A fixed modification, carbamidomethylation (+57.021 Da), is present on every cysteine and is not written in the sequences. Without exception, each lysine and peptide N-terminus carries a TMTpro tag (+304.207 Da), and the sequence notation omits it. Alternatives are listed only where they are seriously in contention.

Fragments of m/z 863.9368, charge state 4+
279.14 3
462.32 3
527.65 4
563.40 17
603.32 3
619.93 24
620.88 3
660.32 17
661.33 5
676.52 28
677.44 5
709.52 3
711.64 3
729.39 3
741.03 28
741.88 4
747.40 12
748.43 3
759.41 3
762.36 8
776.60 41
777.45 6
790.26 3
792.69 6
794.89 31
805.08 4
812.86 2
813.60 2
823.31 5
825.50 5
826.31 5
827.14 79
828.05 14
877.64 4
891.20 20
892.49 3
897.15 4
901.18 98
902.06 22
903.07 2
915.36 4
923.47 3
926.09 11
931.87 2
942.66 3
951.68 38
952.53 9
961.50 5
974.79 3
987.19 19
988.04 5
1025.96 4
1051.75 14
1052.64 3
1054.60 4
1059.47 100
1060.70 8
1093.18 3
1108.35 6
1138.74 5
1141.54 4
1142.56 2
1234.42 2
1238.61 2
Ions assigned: [(603.32, "y5"), (660.32, "y6"), (747.40, "y7"), (961.50, "y9"), (794.89, "y15^2+"), (901.18, "y17^2+"), (951.68, "y18^2+"), (987.19, "y19^2+"), (1051.75, "y20^2+"), (923.47, "b6"), (1054.60, "b7"), (563.40, "b8^2+"), (1238.61, "b9"), (619.93, "b9^2+"), (676.52, "b10^2+"), (741.03, "b11^2+"), (776.60, "b12^2+"), (827.14, "b13^2+"), (729.39, "y7-18"), (661.33, "y6 isotope"), (748.43, "y7 isotope")]
Candidates:
* MGMEAVMALLEATPDTPACVVTLSGNQSVR, very likely
Modified residues: only the fixed ones; Error: +1.1 ppm; Share of listed intensity explained: 60%; Cleavages seen: 13 of 29; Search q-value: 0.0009; Species: Homo sapiens; Order not fixed by the main ion series: M1-V6, P14-D15, T16-V21, T22-L23, N26-R30

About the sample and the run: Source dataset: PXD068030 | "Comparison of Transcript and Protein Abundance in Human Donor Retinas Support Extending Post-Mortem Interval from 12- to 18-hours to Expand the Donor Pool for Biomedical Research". organism=Homo sapiens. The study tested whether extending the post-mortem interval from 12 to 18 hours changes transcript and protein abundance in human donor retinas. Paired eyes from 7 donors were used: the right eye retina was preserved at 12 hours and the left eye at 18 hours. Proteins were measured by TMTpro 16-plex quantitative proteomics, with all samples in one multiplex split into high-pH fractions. Sample conditions: material: retina (macular punch inferior to fovea); mixed in multiplex: post-mortem interval 12 h and 18 h, 7 donors; fraction: high pH fraction 33% acetonitrile. Enzymatic digestion was performed using trypsin. Data were collected with CID fragmentation on Orbitrap Eclipse. The fragment scans are low resolution (about ±0.5 m/z).